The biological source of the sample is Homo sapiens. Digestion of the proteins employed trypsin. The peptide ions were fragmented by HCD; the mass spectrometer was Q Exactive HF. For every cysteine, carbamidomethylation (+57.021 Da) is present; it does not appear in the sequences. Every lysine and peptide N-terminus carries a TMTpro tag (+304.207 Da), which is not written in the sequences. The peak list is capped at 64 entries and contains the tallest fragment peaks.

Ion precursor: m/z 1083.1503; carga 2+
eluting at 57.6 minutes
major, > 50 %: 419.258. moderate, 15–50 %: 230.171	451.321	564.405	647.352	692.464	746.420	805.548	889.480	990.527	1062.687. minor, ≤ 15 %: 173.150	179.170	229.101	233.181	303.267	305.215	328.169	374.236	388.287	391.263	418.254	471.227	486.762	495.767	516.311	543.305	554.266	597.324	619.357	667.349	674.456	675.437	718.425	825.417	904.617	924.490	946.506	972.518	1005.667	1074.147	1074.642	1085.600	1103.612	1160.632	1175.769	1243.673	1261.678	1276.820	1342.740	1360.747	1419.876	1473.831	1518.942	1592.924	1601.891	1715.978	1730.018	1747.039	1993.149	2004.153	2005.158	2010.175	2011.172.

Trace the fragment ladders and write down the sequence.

For precursor m/z 1083.1503 and charge 2+: neutral mass 2164.286 Da.

Start at 19.018 (water plus a proton) and follow the y series from the C-terminus:
y1 451.321: +432.303 = K(+304.21)
y2 564.405: +113.084 = L/I
y3 692.464: +128.059 = Q
y4 805.548: +113.084 = L/I
y5 904.617: +99.069 = V
y6 1005.667: +101.050 = T
y7 1062.687: +57.020 = G
y8 1175.769: +113.082 = L/I
y9 1276.820: +101.051 = T
y10 1419.876: +143.056 = E(+14.02)
y11 1518.942: +99.066 = V
y13 1747.039: +228.097 = a gap that could be D + L/I, or E + V, or M + P, or N + N
Subtracting the last y ion from MH+: 418.25 = N with the terminal +304.21

b ladder, starting at 1.007 for a proton, read from the N-terminus:
b1 419.258: +418.251 = N with the terminal +304.21
b2 516.311: +97.053 = P
b3 647.352: +131.041 = M
b4 746.420: +99.068 = V
b5 889.480: +143.060 = E(+14.02)
b6 990.527: +101.047 = T
b7 1103.612: +113.085 = L/I
b8 1160.632: +57.020 = G
b9 1261.678: +101.046 = T
b10 1360.747: +99.069 = V
b11 1473.831: +113.084 = L/I
b12 1601.891: +128.060 = Q
From the last b ion to the whole peptide (MH+, less water): 545.39 = a gap that could be K(+304.21) + L/I

For the matched peptide, NPMVE[Methyl]TLGTVLQLK, the calculated mass is 2164.279 Da. The mass differences alone cannot distinguish L from I.

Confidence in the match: 90%
Labelled peaks:
ion	m/z
b1	419.258
y1	451.321
b4	746.420
b3	647.352
y2	564.405
y4	805.548
y7	1062.687
y3	692.464
b5	889.480
b6	990.527
whole tag	305.215
a1	391.263
b7	1103.612
y9	1276.820
y13	1747.039
y10	1419.876
y5	904.617
a4	718.425
y8	1175.769
a3	619.357
b7-H2O	1085.600
b2	516.311
y3-NH3	675.437
b6-H2O	972.518
b10-H2O	1342.740
y6	1005.667
b8	1160.632
b9	1261.678
prec-NH3++	1074.642
internal PMV	328.169
b9-H2O	1243.673
b11	1473.831
y11	1518.942
internal PM	229.101
y3-H2O	674.456
internal PMVE[Methyl]	471.227
b10	1360.747
b12	1601.891
prec-H2O++	1074.147
y13-NH3	1730.018